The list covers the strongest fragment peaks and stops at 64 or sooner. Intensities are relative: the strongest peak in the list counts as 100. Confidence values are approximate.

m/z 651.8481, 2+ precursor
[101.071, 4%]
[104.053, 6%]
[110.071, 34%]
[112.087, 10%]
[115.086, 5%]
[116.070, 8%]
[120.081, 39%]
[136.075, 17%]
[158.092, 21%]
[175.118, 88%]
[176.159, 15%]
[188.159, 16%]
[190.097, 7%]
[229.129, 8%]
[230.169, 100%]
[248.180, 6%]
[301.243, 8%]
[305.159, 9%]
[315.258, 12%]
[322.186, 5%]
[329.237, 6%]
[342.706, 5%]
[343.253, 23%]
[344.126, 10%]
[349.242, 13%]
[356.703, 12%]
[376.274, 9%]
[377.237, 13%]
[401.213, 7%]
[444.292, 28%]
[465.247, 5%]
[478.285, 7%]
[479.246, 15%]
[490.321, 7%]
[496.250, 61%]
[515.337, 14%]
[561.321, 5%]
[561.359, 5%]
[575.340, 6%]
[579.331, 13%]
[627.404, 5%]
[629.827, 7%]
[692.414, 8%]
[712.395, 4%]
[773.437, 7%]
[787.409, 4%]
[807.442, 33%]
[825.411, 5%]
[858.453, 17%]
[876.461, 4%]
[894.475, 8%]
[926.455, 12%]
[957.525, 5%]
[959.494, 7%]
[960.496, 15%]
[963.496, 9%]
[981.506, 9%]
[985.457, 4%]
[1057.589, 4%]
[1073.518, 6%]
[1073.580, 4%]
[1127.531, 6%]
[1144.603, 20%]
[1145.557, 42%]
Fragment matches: y1 +R 175.118; y2 +F 322.186; y4 +SS 496.250; y7 +TID 825.411; y8 +T 926.455; b1 +[+229.1629]-F 377.237; b2 +T 478.285; b3 +T 579.331; b4 +I 692.414; b5 +D 807.442; b6 +S 894.475; b7 +S 981.506; y1-NH3 158.092; y2-NH3 305.159; b3-H2O 561.321; b6-H2O 876.461; b7-H2O 963.496; a1 349.242; R-NH3 immonium 112.087; F immonium 120.081; whole tag 230.169
Proposed peptide: [+229.1629]-FTTIDSSFR
ID confidence: near certain, 99%
Modifications: a TMT 6/10/11-plex tag on the N-terminus
Chemical formula: C56[13C]4H92N13[15N]O18
Calculated monoisotopic mass: 1301.6819 Da
Explained intensity: 51%
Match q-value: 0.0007
From protein: Thioredoxin domain-containing protein (NEMVEDRAFT_v1g199788, A7RNN7)
Taxon: Nematostella vectensis
Order not fixed by the main ion series: none

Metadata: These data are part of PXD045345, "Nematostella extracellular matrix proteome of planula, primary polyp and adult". Source species: Nematostella vectensis. Sample conditions: material: decellularized mesoglea (extracellular matrix). Protease: trypsin. The instrument used was Q Exactive.